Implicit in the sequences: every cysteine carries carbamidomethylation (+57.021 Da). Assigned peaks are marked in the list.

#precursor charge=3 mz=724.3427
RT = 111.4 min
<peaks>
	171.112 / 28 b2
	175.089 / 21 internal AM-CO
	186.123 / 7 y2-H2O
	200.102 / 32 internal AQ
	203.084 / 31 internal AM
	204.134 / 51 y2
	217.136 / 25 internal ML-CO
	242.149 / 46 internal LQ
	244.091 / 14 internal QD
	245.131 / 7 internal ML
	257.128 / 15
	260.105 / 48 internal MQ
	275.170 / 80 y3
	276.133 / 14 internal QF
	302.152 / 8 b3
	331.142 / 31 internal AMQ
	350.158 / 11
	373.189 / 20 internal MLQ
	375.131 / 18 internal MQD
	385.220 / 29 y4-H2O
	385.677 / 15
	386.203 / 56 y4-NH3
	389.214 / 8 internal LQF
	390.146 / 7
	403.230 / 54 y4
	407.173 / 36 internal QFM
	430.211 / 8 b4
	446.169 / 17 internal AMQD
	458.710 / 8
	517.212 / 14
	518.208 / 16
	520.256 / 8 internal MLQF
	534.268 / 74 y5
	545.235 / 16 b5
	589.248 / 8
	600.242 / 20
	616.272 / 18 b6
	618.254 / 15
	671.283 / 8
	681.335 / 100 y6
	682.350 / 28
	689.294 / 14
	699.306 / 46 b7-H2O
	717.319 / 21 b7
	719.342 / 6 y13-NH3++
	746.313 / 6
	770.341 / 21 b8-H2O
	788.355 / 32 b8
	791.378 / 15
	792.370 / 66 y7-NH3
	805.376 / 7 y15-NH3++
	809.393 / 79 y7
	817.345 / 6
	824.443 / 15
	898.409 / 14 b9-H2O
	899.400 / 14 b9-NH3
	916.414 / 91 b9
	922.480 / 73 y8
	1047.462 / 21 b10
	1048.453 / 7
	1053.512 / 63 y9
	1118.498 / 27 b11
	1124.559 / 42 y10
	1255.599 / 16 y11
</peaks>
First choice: VAMQDATAQMAMLQFMQAGK
Confidence: near certain, 99%
Mods: none | Calculated mass: 2170.0043 Da | Share of listed intensity explained: 87% | Bond coverage: 17 of 19 | Residues the ladder does not order: V1-A2, G19-K20

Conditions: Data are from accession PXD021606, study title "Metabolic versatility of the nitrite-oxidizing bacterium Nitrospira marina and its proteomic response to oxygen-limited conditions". The sample was obtained from Nitrospira marina Nb-295. Conditions of this sample: strain: Nb-295; material: cells. Protease for the digest: trypsin. The instrument in this experiment was Q Exactive.